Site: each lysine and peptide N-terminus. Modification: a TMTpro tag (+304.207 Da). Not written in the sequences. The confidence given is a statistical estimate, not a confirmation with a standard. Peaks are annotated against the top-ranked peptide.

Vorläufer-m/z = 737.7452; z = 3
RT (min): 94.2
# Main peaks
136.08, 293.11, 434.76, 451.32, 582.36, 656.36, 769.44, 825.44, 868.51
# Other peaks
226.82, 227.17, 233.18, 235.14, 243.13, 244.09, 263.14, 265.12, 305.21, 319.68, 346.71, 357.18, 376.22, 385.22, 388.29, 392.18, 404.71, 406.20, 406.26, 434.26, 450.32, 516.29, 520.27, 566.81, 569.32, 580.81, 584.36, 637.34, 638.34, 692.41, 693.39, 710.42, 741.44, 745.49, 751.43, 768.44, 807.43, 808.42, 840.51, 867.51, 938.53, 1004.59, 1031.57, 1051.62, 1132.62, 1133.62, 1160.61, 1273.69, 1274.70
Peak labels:
immonium Y 136.08
LI internal 227.17
VY-CO internal 235.14
EL internal 243.13
DQ internal 244.09
VY internal 263.14
YE-CO internal 265.12
YE internal 293.11
intact tag 305.21
IDQ internal 357.18
VYE internal 392.18
y4-NH3++ 404.71
YEL internal 406.20
b1 406.26
y1 451.32
b2 569.32
y2 582.36
b3-H2O 638.34
b3 656.36
y3-H2O 692.41
y3-NH3 693.39
y3 710.42
a4 741.44
b4-H2O 751.43
b4 769.44
y4-H2O 807.43
y4-NH3 808.42
y4 825.44
a5 840.51
b5 868.51
y5 938.53
b6 1031.57
y6 1051.62
a7 1132.62
b7 1160.61
b8 1273.69
b8 M+1 1274.70
Ranked matches: {"TYSIVYELIDQMK": "99%"}
Modified residues: only the fixed ones
Chemical formula: C89[13C]14H165N17[15N]4O29S
Calculated mass: 2210.2154 Da
Explained intensity: 82%
Cleavages seen: 12 of 12
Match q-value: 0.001
Protein: Translation initiation factor IF-2 (infB, Q6MMS6)
Protein positions: 848-860

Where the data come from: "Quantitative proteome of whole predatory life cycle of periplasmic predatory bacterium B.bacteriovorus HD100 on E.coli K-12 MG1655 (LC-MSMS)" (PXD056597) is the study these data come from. Sampled organism(s): Bdellovibrio bacteriovorus HD100. Experimental condition: strain: HD100 and K-12 MG1655; material: cell pellet; genotype: wild type; medium: Ca/HEPES buffer. The peptides result from digestion with trypsin. Measurements were performed with Orbitrap Fusion Lumos as the instrument.